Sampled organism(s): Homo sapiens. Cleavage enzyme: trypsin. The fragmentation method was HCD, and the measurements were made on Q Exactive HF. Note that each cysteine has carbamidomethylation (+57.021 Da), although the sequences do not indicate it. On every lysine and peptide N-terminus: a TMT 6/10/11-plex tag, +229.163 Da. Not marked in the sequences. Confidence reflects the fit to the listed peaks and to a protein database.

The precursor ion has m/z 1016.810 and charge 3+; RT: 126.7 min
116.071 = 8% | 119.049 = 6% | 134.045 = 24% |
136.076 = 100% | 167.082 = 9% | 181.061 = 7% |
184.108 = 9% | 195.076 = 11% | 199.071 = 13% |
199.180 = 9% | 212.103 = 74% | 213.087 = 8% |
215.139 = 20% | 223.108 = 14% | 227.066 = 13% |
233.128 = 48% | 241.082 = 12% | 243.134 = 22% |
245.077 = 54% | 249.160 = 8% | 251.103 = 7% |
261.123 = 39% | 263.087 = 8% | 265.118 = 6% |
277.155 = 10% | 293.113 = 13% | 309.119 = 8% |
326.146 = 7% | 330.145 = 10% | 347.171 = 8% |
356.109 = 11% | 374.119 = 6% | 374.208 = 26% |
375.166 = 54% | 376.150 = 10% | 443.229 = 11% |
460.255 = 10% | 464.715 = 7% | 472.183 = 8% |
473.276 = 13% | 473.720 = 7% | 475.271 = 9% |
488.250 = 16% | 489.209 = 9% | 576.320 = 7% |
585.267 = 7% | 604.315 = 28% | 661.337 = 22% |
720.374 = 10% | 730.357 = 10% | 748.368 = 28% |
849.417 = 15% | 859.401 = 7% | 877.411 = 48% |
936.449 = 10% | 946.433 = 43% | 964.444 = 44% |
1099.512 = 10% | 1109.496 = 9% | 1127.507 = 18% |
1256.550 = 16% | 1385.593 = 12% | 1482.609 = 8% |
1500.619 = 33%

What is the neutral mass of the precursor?
3047.408 Da. Working: subtract the proton mass 1.00728 from the m/z, then multiply by 3.

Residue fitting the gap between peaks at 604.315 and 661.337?
The separation is 57.022, consistent with glycine (G) at residue mass 57.021.

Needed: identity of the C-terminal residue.
Aspartate, D.

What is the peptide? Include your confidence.
1. GSTEGSESYEEDPYLVVNPNYLLED (confidence 99%)

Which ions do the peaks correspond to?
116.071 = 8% none | 119.049 = 6% none | 134.045 = 24% y1 |
136.076 = 100% Imm-Y | 167.082 = 9% none | 181.061 = 7% none |
184.108 = 9% int NP-CO | 195.076 = 11% none | 199.071 = 13% none |
199.180 = 9% none | 212.103 = 74% int NP | 213.087 = 8% int DP |
215.139 = 20% int LE-CO | 223.108 = 14% int SY-CO | 227.066 = 13% none |
233.128 = 48% int PY-CO | 241.082 = 12% none | 243.134 = 22% int LE |
245.077 = 54% y2-H2O | 249.160 = 8% int YL-CO | 251.103 = 7% int SY |
261.123 = 39% int PY | 263.087 = 8% y2 | 265.118 = 6% int YE-CO |
277.155 = 10% int YL | 293.113 = 13% int YE | 309.119 = 8% none |
326.146 = 7% int NPN | 330.145 = 10% none | 347.171 = 8% none |
356.109 = 11% int EED-H2O | 374.119 = 6% int EED | 374.208 = 26% int PYL |
375.166 = 54% int PNY | 376.150 = 10% int DPY | 443.229 = 11% none |
460.255 = 10% none | 464.715 = 7% none | 472.183 = 8% none |
473.276 = 13% int PYLV | 473.720 = 7% none | 475.271 = 9% b3 |
488.250 = 16% int PNYL | 489.209 = 9% int NPNY | 576.320 = 7% a4 |
585.267 = 7% none | 604.315 = 28% b4 | 661.337 = 22% b5 |
720.374 = 10% a6 | 730.357 = 10% b6-H2O | 748.368 = 28% b6 |
849.417 = 15% a7 | 859.401 = 7% b7-H2O | 877.411 = 48% b7 |
936.449 = 10% a8 | 946.433 = 43% b8-H2O | 964.444 = 44% b8 |
1099.512 = 10% a9 | 1109.496 = 9% b9-H2O | 1127.507 = 18% b9 |
1256.550 = 16% b10 | 1385.593 = 12% b11 | 1482.609 = 8% b12-H2O |
1500.619 = 33% b12

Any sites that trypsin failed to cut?
Count: 0.